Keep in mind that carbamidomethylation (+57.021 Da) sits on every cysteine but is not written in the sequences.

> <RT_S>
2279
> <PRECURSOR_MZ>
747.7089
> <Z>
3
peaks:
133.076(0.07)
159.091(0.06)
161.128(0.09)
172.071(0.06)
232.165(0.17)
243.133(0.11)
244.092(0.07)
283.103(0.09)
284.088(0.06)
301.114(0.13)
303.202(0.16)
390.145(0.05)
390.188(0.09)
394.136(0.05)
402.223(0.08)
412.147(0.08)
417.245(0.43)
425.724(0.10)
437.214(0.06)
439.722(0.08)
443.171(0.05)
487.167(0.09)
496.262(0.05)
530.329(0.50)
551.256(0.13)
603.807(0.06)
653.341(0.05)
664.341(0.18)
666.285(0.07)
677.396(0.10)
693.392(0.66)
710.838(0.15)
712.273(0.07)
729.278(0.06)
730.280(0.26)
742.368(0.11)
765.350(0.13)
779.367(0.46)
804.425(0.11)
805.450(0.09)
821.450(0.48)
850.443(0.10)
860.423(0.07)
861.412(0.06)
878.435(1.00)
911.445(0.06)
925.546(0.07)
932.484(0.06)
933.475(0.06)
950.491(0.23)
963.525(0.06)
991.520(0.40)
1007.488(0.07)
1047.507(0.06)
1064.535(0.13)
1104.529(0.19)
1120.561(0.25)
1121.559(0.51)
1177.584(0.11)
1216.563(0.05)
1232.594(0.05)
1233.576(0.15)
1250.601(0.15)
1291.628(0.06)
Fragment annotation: none made
Best match: none found
Neutral mass: 2240.105 Da

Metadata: Digested with trypsin. The instrument was Orbitrap Fusion Lumos, and the fragmentation method was HCD.